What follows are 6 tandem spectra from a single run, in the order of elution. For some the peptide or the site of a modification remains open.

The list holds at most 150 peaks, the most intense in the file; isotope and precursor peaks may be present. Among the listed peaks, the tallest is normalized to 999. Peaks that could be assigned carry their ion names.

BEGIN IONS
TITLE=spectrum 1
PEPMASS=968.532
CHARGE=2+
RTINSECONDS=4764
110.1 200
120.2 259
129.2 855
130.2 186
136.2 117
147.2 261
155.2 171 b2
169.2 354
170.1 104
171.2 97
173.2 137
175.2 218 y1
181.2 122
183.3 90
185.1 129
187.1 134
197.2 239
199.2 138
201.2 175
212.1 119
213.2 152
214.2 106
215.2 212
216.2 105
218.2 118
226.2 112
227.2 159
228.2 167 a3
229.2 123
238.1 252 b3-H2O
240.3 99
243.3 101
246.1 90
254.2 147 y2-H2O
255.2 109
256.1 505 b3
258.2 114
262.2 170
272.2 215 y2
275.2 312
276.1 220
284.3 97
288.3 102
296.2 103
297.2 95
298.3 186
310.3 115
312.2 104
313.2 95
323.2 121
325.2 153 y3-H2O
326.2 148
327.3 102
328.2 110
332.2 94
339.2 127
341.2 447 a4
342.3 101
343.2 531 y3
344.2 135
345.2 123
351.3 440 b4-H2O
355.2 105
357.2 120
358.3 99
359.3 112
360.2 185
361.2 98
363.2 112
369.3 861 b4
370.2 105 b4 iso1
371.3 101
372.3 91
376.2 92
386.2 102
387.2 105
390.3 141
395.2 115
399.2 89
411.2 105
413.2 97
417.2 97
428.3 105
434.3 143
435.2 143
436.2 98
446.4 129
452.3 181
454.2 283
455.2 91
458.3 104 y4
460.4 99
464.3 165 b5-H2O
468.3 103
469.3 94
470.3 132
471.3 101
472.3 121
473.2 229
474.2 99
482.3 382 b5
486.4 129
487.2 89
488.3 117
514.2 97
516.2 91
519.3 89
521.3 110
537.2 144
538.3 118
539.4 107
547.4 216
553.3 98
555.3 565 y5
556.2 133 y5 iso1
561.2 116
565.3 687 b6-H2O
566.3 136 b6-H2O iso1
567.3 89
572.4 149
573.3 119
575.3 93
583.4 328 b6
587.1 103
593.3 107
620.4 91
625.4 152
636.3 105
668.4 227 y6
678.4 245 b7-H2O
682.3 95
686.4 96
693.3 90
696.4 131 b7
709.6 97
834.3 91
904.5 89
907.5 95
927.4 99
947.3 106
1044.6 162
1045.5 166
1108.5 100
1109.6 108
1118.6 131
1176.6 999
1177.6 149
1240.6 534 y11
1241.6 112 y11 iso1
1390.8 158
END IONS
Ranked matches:
1. PGTLITIPSQM(+15.99)LLPDAPR	0.99

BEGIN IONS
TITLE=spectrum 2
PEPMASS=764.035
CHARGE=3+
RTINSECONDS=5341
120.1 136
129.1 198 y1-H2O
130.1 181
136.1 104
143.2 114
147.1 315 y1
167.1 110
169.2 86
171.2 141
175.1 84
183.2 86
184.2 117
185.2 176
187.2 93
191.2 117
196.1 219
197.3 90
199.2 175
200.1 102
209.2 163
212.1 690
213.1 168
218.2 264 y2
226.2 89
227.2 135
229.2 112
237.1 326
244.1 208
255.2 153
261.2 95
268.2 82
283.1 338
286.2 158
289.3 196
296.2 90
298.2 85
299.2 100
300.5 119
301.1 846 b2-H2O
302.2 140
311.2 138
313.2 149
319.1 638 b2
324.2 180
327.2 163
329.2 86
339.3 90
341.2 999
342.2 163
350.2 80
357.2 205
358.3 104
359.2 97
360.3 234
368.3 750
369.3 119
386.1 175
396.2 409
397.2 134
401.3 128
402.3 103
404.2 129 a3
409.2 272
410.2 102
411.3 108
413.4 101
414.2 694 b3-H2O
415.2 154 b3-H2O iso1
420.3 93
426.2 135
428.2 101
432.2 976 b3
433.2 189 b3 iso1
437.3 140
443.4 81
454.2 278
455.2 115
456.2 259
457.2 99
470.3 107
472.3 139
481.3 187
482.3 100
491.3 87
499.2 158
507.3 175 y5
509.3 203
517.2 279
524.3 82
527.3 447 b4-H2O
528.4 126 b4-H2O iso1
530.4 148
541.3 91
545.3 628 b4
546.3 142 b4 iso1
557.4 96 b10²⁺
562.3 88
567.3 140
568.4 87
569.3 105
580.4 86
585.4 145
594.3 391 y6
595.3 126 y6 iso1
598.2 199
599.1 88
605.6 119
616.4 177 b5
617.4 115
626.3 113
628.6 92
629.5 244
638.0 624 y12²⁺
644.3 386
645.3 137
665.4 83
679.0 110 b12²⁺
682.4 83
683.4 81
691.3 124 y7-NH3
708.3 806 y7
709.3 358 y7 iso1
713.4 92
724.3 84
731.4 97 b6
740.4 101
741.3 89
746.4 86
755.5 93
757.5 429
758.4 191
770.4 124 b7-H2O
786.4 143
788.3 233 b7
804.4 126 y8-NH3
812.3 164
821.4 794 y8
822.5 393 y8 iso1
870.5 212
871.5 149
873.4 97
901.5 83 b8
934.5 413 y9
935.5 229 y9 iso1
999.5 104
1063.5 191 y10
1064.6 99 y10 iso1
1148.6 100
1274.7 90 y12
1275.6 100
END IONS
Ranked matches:
1. (+42.01)-EM(+15.99)LIADGIDPNELLNSMSAAK	0.85

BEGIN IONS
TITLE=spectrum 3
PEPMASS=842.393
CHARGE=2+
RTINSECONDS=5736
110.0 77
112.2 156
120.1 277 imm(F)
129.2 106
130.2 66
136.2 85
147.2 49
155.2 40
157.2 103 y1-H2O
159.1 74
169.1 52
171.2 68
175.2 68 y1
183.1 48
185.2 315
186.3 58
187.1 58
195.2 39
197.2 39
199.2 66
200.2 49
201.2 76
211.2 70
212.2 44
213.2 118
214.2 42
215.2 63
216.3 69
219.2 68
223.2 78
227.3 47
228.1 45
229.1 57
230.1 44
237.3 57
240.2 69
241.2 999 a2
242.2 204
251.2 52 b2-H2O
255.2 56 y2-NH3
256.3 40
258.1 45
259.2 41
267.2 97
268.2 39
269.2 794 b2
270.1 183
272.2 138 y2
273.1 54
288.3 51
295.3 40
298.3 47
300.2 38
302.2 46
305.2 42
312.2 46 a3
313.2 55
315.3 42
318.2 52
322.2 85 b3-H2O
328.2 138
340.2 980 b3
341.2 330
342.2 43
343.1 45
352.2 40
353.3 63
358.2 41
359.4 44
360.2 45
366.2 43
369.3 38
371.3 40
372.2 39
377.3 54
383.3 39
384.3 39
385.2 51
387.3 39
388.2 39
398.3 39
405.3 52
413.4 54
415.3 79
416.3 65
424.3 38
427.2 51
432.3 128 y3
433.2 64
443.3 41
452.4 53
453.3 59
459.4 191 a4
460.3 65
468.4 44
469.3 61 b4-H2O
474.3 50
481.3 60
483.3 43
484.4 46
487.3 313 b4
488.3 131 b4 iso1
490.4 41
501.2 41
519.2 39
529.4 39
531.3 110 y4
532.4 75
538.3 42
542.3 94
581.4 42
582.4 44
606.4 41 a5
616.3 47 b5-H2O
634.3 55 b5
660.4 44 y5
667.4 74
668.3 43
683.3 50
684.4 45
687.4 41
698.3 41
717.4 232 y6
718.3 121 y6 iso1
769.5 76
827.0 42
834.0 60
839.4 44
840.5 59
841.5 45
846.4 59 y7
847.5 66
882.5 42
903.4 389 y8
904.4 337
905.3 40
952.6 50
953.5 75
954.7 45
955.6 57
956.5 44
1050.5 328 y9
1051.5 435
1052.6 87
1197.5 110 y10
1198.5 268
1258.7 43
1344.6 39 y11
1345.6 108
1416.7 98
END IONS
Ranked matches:
1. (+26.02)-EIAFFFGEGEVC(+57.02)PR	0.75

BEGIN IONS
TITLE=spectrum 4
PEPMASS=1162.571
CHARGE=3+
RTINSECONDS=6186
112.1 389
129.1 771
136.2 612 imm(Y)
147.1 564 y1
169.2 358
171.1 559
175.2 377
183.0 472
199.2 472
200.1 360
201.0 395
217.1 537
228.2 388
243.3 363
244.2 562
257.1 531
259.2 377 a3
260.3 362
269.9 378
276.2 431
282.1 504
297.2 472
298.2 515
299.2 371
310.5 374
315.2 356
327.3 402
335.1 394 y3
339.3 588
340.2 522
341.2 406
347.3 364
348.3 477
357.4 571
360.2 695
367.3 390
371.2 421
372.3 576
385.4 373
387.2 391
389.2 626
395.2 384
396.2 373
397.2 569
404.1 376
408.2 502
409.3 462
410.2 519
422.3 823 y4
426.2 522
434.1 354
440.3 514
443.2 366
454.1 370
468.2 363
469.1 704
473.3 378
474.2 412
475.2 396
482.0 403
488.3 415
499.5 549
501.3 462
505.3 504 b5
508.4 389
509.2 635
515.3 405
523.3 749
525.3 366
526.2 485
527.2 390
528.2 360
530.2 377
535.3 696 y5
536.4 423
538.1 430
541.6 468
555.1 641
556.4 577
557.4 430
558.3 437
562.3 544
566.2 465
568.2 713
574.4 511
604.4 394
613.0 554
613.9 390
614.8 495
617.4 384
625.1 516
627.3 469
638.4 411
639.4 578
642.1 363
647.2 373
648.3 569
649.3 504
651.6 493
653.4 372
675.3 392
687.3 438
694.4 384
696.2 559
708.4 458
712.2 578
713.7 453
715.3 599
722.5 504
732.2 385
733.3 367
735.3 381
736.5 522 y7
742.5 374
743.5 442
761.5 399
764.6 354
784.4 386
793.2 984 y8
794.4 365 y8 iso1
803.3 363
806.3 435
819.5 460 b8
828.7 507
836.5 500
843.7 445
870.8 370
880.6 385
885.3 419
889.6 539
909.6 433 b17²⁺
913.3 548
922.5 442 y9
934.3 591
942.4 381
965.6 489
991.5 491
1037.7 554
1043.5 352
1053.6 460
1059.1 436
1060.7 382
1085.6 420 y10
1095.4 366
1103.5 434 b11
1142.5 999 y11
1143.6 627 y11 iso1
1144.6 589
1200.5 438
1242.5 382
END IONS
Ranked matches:
1. KTGFAWGAGVQM(+15.99)NPLENIVVDVGYEGSNISSTK selected as M+1	0.95

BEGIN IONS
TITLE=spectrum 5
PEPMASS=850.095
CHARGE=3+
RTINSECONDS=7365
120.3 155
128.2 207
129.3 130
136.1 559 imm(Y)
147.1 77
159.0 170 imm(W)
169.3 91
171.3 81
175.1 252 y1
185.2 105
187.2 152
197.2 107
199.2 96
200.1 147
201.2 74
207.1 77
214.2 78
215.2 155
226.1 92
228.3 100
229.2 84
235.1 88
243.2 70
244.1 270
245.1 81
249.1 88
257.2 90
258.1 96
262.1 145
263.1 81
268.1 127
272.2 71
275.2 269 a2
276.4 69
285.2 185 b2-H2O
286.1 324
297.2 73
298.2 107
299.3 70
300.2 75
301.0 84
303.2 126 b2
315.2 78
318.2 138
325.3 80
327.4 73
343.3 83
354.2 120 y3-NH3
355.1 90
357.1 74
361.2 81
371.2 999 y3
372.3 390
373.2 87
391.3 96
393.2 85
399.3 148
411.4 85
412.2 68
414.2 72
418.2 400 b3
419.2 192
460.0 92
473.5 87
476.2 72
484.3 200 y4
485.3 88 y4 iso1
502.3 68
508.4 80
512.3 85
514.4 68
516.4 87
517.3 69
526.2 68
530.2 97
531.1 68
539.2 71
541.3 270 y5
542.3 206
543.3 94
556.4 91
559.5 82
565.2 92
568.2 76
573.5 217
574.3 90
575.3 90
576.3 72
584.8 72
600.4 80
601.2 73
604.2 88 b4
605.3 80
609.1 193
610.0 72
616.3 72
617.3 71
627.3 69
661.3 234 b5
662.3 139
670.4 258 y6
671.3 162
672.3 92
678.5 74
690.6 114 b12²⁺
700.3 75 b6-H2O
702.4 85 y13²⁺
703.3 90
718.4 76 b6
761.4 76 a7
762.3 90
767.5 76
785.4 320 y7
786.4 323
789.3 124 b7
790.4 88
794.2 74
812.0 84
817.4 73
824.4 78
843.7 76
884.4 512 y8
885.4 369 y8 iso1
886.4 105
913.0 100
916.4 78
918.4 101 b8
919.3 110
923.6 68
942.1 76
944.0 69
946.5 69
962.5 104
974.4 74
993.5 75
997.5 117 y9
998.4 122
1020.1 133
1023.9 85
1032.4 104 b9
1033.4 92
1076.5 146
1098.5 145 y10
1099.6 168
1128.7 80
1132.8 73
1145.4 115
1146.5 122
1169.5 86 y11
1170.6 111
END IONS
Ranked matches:
1. (+42.01)-LFDWGGAENLAYATLVDEGIPVR	0.85

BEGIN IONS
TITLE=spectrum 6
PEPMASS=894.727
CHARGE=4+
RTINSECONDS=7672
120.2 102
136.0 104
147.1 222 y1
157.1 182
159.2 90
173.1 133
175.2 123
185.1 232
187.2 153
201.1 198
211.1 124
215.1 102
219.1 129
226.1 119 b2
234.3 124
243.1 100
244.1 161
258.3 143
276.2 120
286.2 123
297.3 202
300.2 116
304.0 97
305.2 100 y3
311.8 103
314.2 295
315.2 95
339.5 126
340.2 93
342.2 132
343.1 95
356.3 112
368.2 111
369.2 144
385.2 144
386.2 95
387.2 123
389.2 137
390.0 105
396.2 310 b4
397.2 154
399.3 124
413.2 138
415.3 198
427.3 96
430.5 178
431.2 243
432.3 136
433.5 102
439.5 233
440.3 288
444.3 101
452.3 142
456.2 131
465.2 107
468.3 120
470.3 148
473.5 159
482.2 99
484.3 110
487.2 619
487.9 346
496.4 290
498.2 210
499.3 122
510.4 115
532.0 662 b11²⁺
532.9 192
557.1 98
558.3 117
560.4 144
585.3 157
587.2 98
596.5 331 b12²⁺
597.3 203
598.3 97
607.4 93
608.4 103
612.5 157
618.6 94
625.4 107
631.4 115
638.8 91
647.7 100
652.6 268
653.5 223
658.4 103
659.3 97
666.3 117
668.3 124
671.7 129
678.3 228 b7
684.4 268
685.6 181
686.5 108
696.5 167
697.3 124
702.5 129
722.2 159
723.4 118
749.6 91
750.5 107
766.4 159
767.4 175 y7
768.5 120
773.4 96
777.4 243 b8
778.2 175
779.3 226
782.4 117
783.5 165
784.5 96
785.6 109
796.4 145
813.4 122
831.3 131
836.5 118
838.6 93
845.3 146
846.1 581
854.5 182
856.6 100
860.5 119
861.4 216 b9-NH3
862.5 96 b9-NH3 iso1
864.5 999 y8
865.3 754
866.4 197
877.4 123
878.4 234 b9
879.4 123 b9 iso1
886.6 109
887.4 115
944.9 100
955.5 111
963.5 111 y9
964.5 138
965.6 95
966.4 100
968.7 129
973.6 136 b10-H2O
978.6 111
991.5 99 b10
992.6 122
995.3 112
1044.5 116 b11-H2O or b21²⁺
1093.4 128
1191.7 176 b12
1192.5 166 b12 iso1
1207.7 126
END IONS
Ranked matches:
1. PQAVPNAVTIAELVSPITGEVVALDQVPDEAFASK	0.90

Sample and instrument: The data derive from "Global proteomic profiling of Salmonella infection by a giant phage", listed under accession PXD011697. Recorded for this sample: organism: Salmonella enterica serovar Typhimurium; material: cells; medium: M9CA medium with glucose. Digestion protease: trypsin. MS instrument: Orbitrap Fusion Lumos. The fragment scans are low resolution (about ±0.5 m/z).